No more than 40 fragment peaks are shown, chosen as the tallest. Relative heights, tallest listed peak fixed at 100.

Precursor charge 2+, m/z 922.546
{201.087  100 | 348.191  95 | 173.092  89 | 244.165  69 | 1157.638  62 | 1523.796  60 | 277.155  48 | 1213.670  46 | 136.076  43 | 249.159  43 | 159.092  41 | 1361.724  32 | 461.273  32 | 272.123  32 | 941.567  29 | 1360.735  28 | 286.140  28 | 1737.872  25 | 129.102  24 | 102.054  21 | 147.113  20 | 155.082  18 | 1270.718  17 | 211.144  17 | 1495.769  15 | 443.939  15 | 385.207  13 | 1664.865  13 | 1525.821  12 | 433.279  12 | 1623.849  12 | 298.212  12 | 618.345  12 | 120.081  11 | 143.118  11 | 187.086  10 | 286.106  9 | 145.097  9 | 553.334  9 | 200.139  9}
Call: LYALILSEPLISAAIEK
Match confidence: 99%
Modifications: none | Matched intensity: 41%
Interpreted peaks: 102.05 [immonium E] | 129.10 [y1-H2O] | 136.08 [immonium Y] | 147.11 [y1] | 249.16 [a2] | 277.16 [b2] | 298.21 [internal ALI] | 348.19 [b3] | 385.21 [internal AAIE] | 433.28 [a4] | 461.27 [b4] | 553.33 [internal PLISAA] | 618.35 [y6] | 941.57 [y9] | 1157.64 [y11] | 1270.72 [y12]

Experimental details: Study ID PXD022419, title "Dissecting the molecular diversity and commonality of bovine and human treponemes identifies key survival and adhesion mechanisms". The sample: material: cell pellet. Proteins were cut into peptides with trypsin. Acquisition instrument: Q Exactive.